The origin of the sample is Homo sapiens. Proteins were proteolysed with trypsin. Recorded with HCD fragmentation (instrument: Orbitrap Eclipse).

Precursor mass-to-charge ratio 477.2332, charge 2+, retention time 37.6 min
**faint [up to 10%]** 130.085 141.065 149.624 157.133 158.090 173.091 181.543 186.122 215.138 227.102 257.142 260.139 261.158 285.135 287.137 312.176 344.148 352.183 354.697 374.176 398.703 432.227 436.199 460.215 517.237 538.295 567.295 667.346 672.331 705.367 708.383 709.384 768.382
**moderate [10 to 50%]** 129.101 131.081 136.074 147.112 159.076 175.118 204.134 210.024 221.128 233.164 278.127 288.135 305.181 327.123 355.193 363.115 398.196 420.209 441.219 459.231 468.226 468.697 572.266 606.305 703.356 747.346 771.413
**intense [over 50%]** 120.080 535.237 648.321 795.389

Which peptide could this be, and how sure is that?
GTFLDDTGK
How sure: very strong, 99%
Not ruled out: none

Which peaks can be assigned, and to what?
120.080 (imm. F) | 129.101 (y1-H2O) | 130.085 (y1-NH3) | 131.081 (a2) | 141.065 (b2-H2O) | 147.112 (y1) | 159.076 (b2) | 186.122 (y2-H2O) | 204.134 (y2) | 233.164 (int. FL-CO) | 261.158 (int. FL) | 288.135 (b3-H2O) | 305.181 (y3) | 344.148 (int. LDD) | 398.196 (y7++) | 420.209 (y4) | 468.226 (parent-H2O++) | 535.237 (y5) | 648.321 (y6) | 795.389 (y7)

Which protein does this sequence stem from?
Mucin-5AC (MUC5AC, P98088), residues 746 to 754.

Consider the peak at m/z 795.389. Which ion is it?
The ion y7 gives the peak at m/z 795.389; it corresponds to the last 7 residues (FLDDTGK), charge 1+.

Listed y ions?
y1, y2, y3, y4, y5, y6 and y7.